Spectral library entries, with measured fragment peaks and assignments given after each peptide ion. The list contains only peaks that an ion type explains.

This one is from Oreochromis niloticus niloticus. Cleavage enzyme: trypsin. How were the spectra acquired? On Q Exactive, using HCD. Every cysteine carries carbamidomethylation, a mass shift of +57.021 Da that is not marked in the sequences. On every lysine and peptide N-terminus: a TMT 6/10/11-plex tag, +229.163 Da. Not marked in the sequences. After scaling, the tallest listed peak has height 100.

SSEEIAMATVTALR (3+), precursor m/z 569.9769
* 102.055 <8> <immonium E>
* 104.053 <39> <immonium M>
* 158.092 <5> <y1-NH3>
* 173.092 <6> <int(AT)>
* 175.090 <9> <int(AM-CO)>
* 175.119 <28> <y1>
* 203.085 <8> <int(AM)>
* 230.170 <22> <tag ion>
* 271.176 <4> <y2-NH3>
* 359.239 <8> <y3>
* 404.235 <5> <b2>
* 460.287 <21> <y4>
* 533.278 <31> <b3>
* 559.356 <20> <y5>
* 634.325 <9> <a4>
* 660.402 <42> <y6>
* 662.319 <100> <b4>
* 731.439 <42> <y7>
* 747.408 <8> <a5>
* 775.403 <44> <b5>
* 846.438 <54> <b6>
* 862.478 <23> <y8>
Confidence: near certain, 99%

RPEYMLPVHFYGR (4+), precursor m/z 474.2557
* 104.053 <4> <immonium M>
* 110.071 <100> <immonium H>
* 112.087 <3> <immonium R-NH3>
* 120.081 <16> <immonium F>
* 136.076 <13> <immonium Y>
* 158.092 <5> <y1-NH3>
* 175.119 <9> <y1>
* 215.114 <4> <y2-NH3>
* 230.170 <11> <tag ion>
* 232.140 <3> <y2>
* 257.139 <5> <int(HF-CO)>
* 285.134 <5> <int(HF)>
* 306.686 <6> <b3++>
* 340.169 <8> <y5++>
* 378.177 <3> <y3-NH3>
* 388.218 <6> <b4++>
* 395.203 <13> <y3>
* 453.738 <20> <b5++>
* 510.281 <25> <b6++>
* 542.272 <24> <y4>
* 558.807 <13> <b7++>
* 608.340 <6> <b8++>
* 679.331 <9> <y5>
* 906.469 <5> <b5>
* 991.558 <3> <a6>
* 1019.554 <5> <b6>
Confidence: near certain, 99%

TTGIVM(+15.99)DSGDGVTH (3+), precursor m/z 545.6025
* 110.072 <42> <immonium H>
* 156.077 <85> <y1>
* 230.171 <29> <tag ion>
* 239.114 <23> <y2-H2O>
* 247.112 <4> <int(VM(+15.99))>
* 257.125 <59> <y2>
* 263.070 <15> <int(M(+15.99)D)>
* 331.219 <11> <b1>
* 413.215 <13> <y4>
* 432.266 <8> <b2>
* 461.293 <5> <a3>
* 471.278 <4> <b3-H2O>
* 489.288 <80> <b3>
* 574.378 <38> <a4>
* 585.264 <11> <y6>
* 602.373 <100> <b4>
* 672.297 <10> <y7>
* 673.448 <5> <a5>
* 701.442 <39> <b5>
* 787.323 <10> <y8>
Confidence: near certain, 99%